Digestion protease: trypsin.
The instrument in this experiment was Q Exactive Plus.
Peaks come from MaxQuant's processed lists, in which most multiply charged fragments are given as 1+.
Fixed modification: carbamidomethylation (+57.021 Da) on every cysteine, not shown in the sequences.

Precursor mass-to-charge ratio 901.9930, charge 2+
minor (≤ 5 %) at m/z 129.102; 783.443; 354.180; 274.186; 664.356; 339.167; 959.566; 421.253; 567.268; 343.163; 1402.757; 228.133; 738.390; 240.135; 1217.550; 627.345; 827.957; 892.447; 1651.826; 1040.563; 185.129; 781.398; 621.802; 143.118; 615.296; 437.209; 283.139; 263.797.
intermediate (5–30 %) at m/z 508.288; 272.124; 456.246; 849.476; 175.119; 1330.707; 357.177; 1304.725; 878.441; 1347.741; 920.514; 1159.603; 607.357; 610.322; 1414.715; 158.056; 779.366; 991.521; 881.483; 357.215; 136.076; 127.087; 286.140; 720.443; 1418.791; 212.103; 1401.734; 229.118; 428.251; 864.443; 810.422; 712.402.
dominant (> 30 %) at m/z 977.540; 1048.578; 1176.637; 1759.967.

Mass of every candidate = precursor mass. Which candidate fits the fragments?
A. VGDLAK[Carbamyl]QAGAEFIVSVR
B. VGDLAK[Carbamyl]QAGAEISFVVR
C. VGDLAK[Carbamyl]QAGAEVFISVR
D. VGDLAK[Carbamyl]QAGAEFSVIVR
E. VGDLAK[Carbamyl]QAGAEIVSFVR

Select E (VGDLAK[Carbamyl]QAGAEIVSFVR).

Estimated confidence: strong
Annotated peaks: 175.119 [y1 +R], 274.186 [y2 +V], 421.253 [y3 +F], 508.288 [y4 +S], 607.357 [y5 +V], 720.443 [y6 +I], 849.476 [y7 +E], 920.514 [y8 +A], 977.540 [y9 +G], 1048.578 [y10 +A], 1176.637 [y11 +Q], 1347.741 [y12 +K[Carbamyl]], 1418.791 [y13 +A], 272.124 [b3 +VGD], 456.246 [b5 +LA], 627.345 [b6 +K[Carbamyl]], 1159.603 [y11-NH3], 1330.707 [y12-NH3], 1401.734 [y13-NH3], 610.322 [b6-NH3], 129.102 [a2], 428.251 [a5], 185.129 [LA internal], 229.118 [DL internal], 286.140 [GDL internal], 357.177 [GDLA internal]